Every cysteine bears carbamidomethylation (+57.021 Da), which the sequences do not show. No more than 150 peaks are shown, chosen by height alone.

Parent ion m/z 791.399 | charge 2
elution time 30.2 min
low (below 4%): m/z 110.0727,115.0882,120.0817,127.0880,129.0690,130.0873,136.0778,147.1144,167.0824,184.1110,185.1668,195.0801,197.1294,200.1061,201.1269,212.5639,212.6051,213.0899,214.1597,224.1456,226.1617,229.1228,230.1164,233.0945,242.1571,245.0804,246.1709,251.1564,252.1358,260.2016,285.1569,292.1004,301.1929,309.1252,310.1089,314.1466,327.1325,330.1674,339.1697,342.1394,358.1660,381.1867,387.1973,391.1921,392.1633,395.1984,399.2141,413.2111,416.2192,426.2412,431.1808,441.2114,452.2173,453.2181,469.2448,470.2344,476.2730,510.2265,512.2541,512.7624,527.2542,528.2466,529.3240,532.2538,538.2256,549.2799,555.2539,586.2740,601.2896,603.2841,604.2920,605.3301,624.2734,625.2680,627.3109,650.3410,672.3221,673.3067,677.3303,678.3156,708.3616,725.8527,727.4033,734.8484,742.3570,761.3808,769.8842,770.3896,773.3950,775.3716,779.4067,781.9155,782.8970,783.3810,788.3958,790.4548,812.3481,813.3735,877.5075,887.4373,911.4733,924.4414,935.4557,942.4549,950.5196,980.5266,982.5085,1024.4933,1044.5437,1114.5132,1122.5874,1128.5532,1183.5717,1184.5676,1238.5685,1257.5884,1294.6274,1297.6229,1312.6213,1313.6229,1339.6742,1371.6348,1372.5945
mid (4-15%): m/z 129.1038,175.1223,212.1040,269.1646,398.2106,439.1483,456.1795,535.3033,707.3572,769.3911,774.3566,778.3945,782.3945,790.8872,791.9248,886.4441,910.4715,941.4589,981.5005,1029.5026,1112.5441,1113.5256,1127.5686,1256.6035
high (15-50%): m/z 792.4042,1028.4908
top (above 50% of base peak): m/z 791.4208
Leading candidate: GVQGQMAPPLPDSER
Conf.: moderate
Fragment assignments: a2 129.1038 | y1 175.1223 | b3 285.1569 | internal QGQ 314.1466 | y3 391.1921 | y7-18^2 398.2106 | b5-18 452.2173 | b5-18 13C 453.2181 | b5 470.2344 | b6 601.2896 | y5 603.2841 | y5 13C 604.2920 | b7 672.3221 | precursor-18^2 782.3945 | precursor-18^2 13C 782.8970 | y8 910.4715 | y8 13C 911.4733 | y9 981.5005 | y9 13C 982.5085 | y10 1112.5441 | y12 1297.6229

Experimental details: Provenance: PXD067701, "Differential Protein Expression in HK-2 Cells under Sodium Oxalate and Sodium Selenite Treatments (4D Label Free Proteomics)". The analysed material came from Homo sapiens. The sample: strain: HK-2; material: cells; treatment: sodium oxalate. Cleavage enzyme: trypsin. The mass spectrometer used was Q Exactive, with HCD as the fragmentation method.